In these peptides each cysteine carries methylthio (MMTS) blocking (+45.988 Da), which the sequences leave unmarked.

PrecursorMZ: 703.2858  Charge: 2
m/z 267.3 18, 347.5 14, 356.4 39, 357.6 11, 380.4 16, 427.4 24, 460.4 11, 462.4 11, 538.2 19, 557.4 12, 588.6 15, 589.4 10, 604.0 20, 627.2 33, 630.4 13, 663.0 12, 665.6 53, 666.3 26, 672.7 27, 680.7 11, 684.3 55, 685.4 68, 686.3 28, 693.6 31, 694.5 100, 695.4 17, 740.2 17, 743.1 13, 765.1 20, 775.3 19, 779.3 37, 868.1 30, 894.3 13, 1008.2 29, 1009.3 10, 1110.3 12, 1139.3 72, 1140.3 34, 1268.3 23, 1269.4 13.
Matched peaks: precursor-H2O(2+) at 694.5 | y9 at 1139.3 | y6 at 779.3 | y9 13C at 1140.3 | b5 at 627.2 | b7 at 868.1 | y8 at 1008.2 | y5 at 666.3 | y10 at 1268.3 | y4 at 538.2 | b2 at 267.3 | b6 at 740.2 | y10 13C at 1269.4 | y7 at 894.3 | b10(2+) at 630.4 | b9 at 1110.3 | y8 13C at 1009.3
Possible identities:
1) HEMNDIQNQCK (firm)
Modifications: only the fixed ones; Chemical formula: C54H88N18O20S3; Calculated monoisotopic mass: 1404.5584 Da; Matched intensity: 48%; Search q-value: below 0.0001; Protein match: 28S ribosomal protein S27, mitochondrial (BEMITA_LOCUS6163, A0A9P0A9W4); Protein positions: 344-354; Stretches of unproven order: N8-Q9

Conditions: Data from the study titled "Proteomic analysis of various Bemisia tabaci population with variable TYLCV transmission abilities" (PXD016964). The sample comes from Bemisia tabaci. Proteolytic enzyme: trypsin. Mass spectrometer: LTQ Orbitrap Velos. Fragments were measured at unit resolution, so match them within 0.5 m/z.